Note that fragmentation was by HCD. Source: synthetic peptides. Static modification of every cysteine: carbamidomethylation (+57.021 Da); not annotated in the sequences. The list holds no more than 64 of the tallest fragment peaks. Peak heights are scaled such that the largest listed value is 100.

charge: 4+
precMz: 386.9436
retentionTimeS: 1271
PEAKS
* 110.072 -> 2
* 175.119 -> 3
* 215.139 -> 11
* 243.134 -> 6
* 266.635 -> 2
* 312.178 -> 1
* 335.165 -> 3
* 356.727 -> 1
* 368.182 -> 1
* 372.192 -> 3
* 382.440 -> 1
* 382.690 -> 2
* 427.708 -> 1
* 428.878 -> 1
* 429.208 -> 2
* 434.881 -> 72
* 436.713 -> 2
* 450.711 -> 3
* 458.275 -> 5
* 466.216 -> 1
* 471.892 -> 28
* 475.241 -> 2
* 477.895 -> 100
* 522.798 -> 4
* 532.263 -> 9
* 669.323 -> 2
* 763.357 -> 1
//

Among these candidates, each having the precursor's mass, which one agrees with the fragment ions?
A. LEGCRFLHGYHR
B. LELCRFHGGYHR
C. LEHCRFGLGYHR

Result: A, LEGCRFLHGYHR. Ion types: b and y; matched: 11 for A, 8 for B and 9 for C.

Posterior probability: 0.99
Peaks accounted for:
175.119  y1+
312.178  y2+
475.241  y3+
532.263  y4+
266.635  y4++
669.323  y5+
335.165  y5++
434.881  y10+++
477.895  y11+++
243.134  b2+
763.357  b6+
215.139  a2+
382.440  precursor-H2O++++
382.690  precursor-NH3++++
110.072  imm H